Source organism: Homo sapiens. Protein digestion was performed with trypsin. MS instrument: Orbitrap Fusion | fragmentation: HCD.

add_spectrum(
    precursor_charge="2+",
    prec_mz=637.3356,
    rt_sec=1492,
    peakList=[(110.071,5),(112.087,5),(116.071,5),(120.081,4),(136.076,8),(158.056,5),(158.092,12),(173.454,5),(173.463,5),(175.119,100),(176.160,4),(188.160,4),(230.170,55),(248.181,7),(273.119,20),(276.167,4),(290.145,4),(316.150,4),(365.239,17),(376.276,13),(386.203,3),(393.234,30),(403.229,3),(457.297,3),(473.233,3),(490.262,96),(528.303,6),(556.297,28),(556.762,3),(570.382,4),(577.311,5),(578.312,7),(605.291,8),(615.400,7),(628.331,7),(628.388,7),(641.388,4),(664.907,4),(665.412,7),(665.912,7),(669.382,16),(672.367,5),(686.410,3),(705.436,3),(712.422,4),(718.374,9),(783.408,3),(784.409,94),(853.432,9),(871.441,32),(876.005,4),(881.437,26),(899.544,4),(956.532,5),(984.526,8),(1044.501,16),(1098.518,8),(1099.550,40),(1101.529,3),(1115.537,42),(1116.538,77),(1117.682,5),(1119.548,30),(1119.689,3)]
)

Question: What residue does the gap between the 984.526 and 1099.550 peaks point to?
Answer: Gap: 115.024 | Match: aspartate (D) | Residue mass: 115.027

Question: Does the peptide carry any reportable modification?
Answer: Yes. Modification entry: a TMT 6/10/11-plex tag on the N-terminus.

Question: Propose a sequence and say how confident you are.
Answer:
- [+229.1629]-YYLDSLDR: 0.99

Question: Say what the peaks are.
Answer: 175.12: y(1); 290.15: y(2); 403.23: y(3); 490.26: y(4); 605.29: y(5); 718.37: y(6); 881.44: y(7); 393.23: b(1); 556.30: b(2); 669.38: b(3); 784.41: b(4); 871.44: b(5); 984.53: b(6); 1099.55: b(7); 158.09: y(1)-NH3; 273.12: y(2)-NH3; 386.20: y(3)-NH3; 473.23: y(4)-NH3; 853.43: b(5)-H2O; 365.24: a(1); 528.30: a(2); 641.39: a(3); 956.53: a(6); 628.33: precursor-H2O 2+; 316.15: internal-LDS; 112.09: immonium R-NH3; 136.08: immonium Y; 230.17: cleaved tag

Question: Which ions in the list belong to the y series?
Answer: y1, y2, y3, y4, y5, y6 and y7.

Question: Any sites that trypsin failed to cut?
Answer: Count: 0.